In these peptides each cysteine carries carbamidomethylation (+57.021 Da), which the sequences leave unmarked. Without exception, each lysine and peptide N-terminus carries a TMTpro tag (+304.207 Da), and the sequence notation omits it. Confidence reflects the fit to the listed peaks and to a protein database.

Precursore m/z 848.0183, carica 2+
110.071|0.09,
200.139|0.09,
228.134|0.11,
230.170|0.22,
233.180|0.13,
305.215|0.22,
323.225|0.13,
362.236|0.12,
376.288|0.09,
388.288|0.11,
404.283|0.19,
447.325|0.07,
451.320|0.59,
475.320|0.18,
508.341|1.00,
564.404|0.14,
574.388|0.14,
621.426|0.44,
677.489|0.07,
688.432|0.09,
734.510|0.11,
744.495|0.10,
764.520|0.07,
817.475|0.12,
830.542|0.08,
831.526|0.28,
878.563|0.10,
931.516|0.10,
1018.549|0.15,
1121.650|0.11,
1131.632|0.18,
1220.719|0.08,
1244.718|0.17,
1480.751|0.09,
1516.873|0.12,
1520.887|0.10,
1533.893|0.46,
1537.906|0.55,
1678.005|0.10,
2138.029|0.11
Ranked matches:
#1 GIVNENSLIK, high
PTMs: only the fixed ones
Formula: C63[13C]14H133N15[15N]4O22
Precursor error: -0.2 ppm
Bond coverage: 9 of 9
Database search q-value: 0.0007
Protein match: V-type proton ATPase catalytic subunit A (Atp6v1a, A0A1W2Q641)
Protein positions: 200-209
Protein's organism: Rattus norvegicus
Precursor neutral mass: 1694.022 Da
Peptide ends: one end was not made by the enzyme
Residues whose order the peaks leave open: none
Explained peaks: 451.320 = y1+, 305.215 = whole tag, 1131.632 = b8+, 475.320 = b2+, 1244.718 = b9+, 1018.549 = b7+, 564.404 = y2+, 574.388 = b3+, 817.475 = b5+, 362.236 = b1+, 1121.650 = y7+, 931.516 = b6+, 878.563 = y5+, 688.432 = b4+, 1220.719 = y8+, 764.520 = y4+, 677.489 = y3+, 447.325 = a2+

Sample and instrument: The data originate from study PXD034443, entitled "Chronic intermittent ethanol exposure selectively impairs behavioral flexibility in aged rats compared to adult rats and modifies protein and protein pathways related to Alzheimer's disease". The sample analysed here came from Rattus norvegicus. Sample conditions: material: hippocampus; time: aged (70 weeks old at start); tmt mix: ethanol gavage and water gavage rats; fraction: 7. Digested with trypsin. MS/MS acquired on Q Exactive HF.